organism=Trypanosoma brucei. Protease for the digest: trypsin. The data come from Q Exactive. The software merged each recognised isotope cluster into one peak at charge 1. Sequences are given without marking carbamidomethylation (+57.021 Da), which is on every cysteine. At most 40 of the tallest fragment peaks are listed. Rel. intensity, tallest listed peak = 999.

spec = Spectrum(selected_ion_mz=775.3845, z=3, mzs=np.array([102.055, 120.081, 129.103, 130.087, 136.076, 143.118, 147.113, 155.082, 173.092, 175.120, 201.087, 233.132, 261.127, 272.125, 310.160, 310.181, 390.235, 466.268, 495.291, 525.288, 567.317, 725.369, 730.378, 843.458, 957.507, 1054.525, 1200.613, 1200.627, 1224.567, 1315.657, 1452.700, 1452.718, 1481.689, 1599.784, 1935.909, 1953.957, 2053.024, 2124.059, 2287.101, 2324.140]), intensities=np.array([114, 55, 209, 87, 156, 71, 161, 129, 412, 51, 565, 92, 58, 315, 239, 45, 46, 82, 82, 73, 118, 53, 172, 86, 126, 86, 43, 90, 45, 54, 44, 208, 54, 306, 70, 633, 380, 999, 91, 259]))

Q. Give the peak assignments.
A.
147.113 y_1
310.181 y_2
466.268 y_4
567.317 y_5
730.378 y_6
843.458 y_7
957.507 y_8
1200.627 y_10
1315.657 y_11
1452.718 y_12
1599.784 y_13
1953.957 y_14
2053.024 y_15
2124.059 y_16
201.087 b_2
272.125 b_3
725.369 b_5
1481.689 b_11
129.103 y_1-H2O
130.087 y_1-NH3
173.092 a_2
2324.140 prec
525.288 internal-AVK(bio)
102.055 imm E
120.081 imm F
136.076 imm Y

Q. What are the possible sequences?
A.
1. AEAVK(bio)FHDDKNLYTGVYK, very likely

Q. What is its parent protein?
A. P25-alpha (Tb04.2H8.1370, D6XFL0), residues 98 to 115.

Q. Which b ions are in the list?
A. b2, b3, b5 and b11.

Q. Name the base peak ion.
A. The peak at m/z 2124.059 is y_16: the last 16 residues (AVKFHDDKNLYTGVYK), charge 1+.